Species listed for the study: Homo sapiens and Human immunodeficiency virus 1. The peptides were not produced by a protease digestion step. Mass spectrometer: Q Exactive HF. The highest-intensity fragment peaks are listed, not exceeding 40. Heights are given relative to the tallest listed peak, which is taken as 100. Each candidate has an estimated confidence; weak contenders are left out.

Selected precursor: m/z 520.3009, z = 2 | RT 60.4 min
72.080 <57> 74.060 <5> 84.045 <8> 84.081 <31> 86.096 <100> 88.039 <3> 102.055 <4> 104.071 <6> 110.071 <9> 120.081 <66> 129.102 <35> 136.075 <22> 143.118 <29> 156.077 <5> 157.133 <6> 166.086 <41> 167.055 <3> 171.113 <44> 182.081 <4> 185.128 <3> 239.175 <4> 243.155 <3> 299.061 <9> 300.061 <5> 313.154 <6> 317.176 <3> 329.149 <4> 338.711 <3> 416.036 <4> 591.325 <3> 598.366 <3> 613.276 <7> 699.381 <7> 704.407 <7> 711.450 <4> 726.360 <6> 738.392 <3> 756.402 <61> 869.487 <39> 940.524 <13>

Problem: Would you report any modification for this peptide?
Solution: None to report.

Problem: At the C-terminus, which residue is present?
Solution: F (phenylalanine).

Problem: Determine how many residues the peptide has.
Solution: Residue count: 9.

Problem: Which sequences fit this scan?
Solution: VAIGTRLYF
P(correct): 0.99
Other possibilities: nothing close

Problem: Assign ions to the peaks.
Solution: 166.086 y1, 329.149 y2, 699.381 y5, 756.402 y6, 869.487 y7, 940.524 y8, 171.113 b2, 598.366 b6, 711.450 b7, 738.392 y6-H2O, 143.118 a2, 157.133 internal-AI-CO, 185.128 internal-AI, 72.080 immonium V, 74.060 immonium T, 86.096 immonium L/I, 120.081 immonium F, 136.075 immonium Y

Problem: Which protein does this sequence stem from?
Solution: Host cell factor 2 (HCFC2, Q9Y5Z7, Homo sapiens), residues 321 to 329.

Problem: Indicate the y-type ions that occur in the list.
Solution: y1, y2, y5, y6, y7 and y8.